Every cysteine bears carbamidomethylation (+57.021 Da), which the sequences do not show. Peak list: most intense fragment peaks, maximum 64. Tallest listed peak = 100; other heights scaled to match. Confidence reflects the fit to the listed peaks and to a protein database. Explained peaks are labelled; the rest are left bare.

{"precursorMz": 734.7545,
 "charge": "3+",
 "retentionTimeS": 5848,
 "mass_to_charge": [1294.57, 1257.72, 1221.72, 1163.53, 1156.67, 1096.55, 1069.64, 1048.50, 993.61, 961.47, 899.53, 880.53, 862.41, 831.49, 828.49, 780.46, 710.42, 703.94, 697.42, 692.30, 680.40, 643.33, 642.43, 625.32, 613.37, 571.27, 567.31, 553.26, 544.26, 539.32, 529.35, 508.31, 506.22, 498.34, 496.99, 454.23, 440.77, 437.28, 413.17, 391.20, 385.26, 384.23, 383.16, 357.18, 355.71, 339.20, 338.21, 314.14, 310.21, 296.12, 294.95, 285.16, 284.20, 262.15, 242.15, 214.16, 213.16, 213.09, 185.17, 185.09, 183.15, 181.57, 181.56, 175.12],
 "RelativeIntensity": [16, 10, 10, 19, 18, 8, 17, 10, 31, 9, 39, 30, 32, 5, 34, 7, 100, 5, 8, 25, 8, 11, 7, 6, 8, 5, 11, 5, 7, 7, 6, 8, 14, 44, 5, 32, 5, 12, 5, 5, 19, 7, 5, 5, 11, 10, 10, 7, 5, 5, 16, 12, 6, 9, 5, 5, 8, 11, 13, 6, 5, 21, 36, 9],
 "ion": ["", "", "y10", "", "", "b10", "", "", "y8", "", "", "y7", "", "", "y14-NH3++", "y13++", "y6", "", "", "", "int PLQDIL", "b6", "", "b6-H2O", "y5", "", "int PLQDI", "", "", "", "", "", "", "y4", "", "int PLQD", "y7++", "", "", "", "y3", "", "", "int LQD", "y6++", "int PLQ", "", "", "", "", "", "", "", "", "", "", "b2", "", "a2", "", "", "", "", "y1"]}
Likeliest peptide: LVDDSLPLQDILK[Acetyl]PDIPLR, confident
Calculated monoisotopic mass: 2201.2307 Da
Intensity explained: 47%
Backbone bonds with an ion: 11 of 18
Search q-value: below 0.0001
Protein match: Suppressor of disruption of TFIIS (SDT1, P53078)
Observed mass: 2201.242 Da
Order not fixed by the main ion series: L1-V2, D3-L6, P7-Q9, P17-L18

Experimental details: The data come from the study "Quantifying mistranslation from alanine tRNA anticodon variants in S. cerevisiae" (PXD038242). The sample under study is from Saccharomyces cerevisiae. The sample: material: cells; medium: medium lacking leucine and uracil. Digestion protease: trypsin. Acquisition details: instrument Orbitrap Eclipse, fragmentation HCD.